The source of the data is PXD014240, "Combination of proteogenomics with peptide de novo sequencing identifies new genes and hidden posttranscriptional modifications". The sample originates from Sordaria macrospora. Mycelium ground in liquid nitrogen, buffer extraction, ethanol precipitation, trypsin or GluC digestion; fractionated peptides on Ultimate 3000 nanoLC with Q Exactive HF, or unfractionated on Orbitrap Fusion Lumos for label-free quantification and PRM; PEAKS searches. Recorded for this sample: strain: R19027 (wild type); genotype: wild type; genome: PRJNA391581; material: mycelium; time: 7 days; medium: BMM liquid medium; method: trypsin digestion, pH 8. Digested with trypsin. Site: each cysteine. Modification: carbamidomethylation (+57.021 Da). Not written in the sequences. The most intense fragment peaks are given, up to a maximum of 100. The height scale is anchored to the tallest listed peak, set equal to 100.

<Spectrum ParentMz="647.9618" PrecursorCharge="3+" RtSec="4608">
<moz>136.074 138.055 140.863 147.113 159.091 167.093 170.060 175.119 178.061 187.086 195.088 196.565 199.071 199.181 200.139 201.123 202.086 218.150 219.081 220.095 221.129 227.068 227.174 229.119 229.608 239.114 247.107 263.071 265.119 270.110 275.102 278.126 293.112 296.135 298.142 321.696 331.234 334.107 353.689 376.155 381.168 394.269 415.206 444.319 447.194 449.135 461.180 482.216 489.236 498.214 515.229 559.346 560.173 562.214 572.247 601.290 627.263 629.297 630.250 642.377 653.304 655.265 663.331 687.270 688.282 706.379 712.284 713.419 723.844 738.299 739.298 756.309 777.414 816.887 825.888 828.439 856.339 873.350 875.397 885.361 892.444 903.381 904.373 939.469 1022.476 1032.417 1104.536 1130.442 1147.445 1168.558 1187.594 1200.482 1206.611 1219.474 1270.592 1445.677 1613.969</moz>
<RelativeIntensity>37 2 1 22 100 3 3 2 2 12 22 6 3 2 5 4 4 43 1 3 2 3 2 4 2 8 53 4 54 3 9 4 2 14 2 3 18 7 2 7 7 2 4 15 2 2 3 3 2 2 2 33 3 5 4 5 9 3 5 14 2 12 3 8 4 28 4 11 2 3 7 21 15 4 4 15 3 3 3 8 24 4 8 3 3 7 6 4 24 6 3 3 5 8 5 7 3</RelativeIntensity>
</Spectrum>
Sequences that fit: {"EYWGHTFEDAM(+15.99)DLIAK": "secure"}
PTMs: oxidation on M11; Chemical formula: C88H124N20O28S; Precursor mass error: +1.1 ppm; Bonds covered: 10 of 15; Source protein: Citrate synthase (SMACR_02401, A0A8S8ZFM5); Measured neutral mass: 1940.864 Da; Stretches of unproven order: E1-Y2, W3-T6, F7-E8
Peaks accounted for:
- y1, 147.113
- y2, 218.150
- y3, 331.234
- y4, 444.319
- y5, 559.346
- y6, 706.379
- y7, 777.414
- y8, 892.444
- y10, 1168.558
- b2, 293.112
- y2-18, 200.139
- y2-17, 201.123
- y7-64, 713.419
- y13-18, 1445.677
- b2-18, 275.102
- b3-18, 461.180
- b5-18, 655.265
- b6-18, 756.309
- b7-18, 903.381
- b8-18, 1032.417
- b9-18, 1147.445
- a2, 265.119
- int. GH-28, 167.093
- int. GH, 195.088
- int. LI-28, 199.181
- int. AM(+15.99), 219.081
- int. LI, 227.174
- int. DL, 229.119
- int. HT, 239.114
- int. M(+15.99)D, 263.071
- int. GHT-18, 278.126
- int. GHT, 296.135
- int. DAM(+15.99), 334.107
- int. M(+15.99)DL, 376.155
- int. WGH, 381.168
- int. AM(+15.99)DL, 447.194
- int. DAM(+15.99)D, 449.135
- int. WGHT, 482.216
- int. M(+15.99)DLI, 489.236
- int. HTFE, 515.229
- imm Y, 136.074
- imm W, 159.091